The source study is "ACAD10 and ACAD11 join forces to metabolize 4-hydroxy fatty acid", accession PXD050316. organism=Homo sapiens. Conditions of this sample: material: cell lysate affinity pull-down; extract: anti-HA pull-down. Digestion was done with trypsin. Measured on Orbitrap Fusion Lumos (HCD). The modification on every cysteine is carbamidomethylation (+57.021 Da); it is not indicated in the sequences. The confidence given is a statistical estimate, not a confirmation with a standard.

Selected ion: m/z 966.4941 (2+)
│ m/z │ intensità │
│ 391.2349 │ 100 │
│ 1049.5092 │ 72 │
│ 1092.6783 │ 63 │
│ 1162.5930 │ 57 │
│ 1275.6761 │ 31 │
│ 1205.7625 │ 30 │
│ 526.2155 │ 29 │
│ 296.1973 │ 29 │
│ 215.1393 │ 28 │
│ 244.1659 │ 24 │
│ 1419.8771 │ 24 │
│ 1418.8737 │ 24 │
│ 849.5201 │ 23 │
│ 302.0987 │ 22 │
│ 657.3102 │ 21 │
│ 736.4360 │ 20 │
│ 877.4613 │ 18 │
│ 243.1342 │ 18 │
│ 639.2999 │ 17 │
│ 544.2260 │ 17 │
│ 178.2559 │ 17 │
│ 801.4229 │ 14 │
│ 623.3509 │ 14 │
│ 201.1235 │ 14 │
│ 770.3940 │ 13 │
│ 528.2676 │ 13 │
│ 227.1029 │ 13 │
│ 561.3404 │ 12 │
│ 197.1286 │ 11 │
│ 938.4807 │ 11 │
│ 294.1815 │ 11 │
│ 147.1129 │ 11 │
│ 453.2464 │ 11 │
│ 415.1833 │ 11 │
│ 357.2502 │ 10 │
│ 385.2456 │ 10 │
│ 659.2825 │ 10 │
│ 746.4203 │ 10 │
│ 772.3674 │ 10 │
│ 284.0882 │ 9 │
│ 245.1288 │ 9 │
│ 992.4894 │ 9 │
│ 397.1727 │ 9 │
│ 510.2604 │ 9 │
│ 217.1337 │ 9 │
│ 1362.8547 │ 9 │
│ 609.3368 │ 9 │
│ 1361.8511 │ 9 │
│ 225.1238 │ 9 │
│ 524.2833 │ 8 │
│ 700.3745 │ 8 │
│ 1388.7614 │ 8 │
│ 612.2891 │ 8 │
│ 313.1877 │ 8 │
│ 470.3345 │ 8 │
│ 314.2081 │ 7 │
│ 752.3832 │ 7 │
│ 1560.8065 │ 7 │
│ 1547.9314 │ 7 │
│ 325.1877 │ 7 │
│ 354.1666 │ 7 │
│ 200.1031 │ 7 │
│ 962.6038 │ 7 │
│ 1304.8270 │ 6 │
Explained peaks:
147.1129  y1 +K
294.1815  y2 +F
391.2349  y3 +P
561.3404  y5 +GI
746.4203  y7 +GQ
877.4613  y8 +M
992.4894  y9 +D
1049.5092  y10 +G
1162.5930  y11 +L
1275.6761  y12 +L
1388.7614  y13 +L
1560.8065  y15 +GD
243.1342  b2 +EI
544.2260  b5 +EGD
657.3102  b6 +L
770.3940  b7 +L
225.1238  b2-H2O
354.1666  b3-H2O
526.2155  b5-H2O
639.2999  b6-H2O
215.1393  a2
217.1337  int. PF-CO
245.1288  int. PF
284.0882  int. EGD-H2O
302.0987  int. EGD
415.1833  int. IEGD
Shortlist:
- EIEGDLLLGDMGQGIPFK | near certain
Mods: none
Formula: C86H138N20O28S
Backbone bonds with an ion: 13 of 17
Protein's organism: Homo sapiens